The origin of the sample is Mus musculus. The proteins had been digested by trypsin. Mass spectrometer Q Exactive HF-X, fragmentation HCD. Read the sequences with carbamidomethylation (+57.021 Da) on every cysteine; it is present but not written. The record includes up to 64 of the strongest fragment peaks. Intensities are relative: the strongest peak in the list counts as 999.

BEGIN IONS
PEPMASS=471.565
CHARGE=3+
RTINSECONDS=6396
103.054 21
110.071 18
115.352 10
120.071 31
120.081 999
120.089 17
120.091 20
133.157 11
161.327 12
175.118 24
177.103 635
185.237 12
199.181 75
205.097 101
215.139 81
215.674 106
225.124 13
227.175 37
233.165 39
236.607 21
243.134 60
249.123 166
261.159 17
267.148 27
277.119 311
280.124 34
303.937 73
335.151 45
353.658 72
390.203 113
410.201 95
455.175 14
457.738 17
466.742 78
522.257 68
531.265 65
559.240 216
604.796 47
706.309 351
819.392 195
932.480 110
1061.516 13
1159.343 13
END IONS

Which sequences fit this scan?
1. GFFELLFSHCR, probability 0.99

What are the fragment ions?
120.081 -> F immonium, 177.103 -> a2, 706.309 -> y5, 277.119 -> internal FE, 559.240 -> y4, 819.392 -> y6, 249.123 -> internal FE-CO, 390.203 -> internal FEL, 932.480 -> y7, 205.097 -> b2, 410.201 -> y6 2+, 215.139 -> internal EL-CO, 466.742 -> y7 2+, 199.181 -> internal LL-CO, 353.658 -> y5 2+, 522.257 -> y8-H2O 2+, 531.265 -> y8 2+, 243.134 -> internal EL, 604.796 -> y9 2+, 335.151 -> y2, 233.165 -> internal LF-CO, 227.175 -> internal LL, 280.124 -> y4 2+, 175.118 -> y1, 236.607 -> y3 2+, 110.071 -> H immonium, 261.159 -> internal LF, 457.738 -> y7-H2O 2+, 1061.516 -> y8, 225.124 -> internal EL-H2O

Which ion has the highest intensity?
The peak at m/z 120.081 is assigned to F immonium, which represents the immonium ion of phenylalanine.

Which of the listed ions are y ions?
y1, y2, y3, y4, y5, y6, y7, y8 and y9.